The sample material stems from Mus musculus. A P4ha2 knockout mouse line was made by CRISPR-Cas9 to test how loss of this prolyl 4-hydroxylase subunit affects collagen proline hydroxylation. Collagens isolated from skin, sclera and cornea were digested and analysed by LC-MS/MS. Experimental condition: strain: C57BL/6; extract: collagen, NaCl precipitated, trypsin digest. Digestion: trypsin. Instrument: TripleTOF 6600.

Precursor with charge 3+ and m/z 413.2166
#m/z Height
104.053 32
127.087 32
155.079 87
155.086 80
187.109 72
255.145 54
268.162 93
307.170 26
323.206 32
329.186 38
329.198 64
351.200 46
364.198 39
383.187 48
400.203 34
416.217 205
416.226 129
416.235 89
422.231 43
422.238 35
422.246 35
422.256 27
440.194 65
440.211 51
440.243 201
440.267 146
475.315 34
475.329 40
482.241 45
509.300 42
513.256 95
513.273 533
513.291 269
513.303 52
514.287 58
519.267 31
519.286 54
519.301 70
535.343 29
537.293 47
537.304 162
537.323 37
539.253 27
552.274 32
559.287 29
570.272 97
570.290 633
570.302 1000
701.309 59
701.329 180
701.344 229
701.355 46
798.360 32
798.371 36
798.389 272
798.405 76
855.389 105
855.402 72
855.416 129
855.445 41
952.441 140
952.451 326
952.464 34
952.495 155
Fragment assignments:
| m/z | ion |
|---|---|
| 329.198 | y3 |
| 416.226 | y4 |
| 513.273 | y5 |
| 570.302 | y6 |
| 701.344 | y7 |
| 798.389 | y8 |
| 855.416 | y9 |
| 952.464 | y10 |
| 187.109 | b2 |
| 440.243 | b5 |
| 537.304 | b6 |
| 255.145 | y2-NH3 |
| 268.162 | b3-H2O |
| 422.238 | b5-H2O |
| 519.286 | b6-H2O |
| 440.194 | internal PGPMG |
| 104.053 | immonium M |
Proposed sequence: VSVPGPMGPSGPR 99%
PTMs: none
Mass error: -0.4 ppm
Matched intensity: 44%
Backbone bonds with an ion: 9 of 12
Neutral mass: 1236.628 Da
Specificity: one end was not made by the enzyme
Order not shown by the fragments: V1-S2, G11-R13